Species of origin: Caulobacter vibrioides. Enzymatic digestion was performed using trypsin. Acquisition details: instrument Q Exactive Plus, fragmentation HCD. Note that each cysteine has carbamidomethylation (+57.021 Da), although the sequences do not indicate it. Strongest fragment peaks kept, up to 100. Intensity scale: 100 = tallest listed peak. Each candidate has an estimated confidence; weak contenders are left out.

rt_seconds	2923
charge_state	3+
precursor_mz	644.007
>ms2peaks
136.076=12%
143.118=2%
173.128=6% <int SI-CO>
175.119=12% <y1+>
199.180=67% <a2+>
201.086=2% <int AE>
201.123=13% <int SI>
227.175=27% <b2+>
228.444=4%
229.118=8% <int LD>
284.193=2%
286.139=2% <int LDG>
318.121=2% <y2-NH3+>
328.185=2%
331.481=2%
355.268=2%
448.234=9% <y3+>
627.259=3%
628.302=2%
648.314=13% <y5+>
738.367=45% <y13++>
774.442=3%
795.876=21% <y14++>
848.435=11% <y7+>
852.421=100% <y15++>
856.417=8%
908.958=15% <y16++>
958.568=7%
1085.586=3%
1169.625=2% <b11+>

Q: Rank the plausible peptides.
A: IILDGLRGEDSIAELCR
ID confidence: near certain

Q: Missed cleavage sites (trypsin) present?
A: Missed cleavage count: 1; located after R7.

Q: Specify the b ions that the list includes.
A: b2 and b11.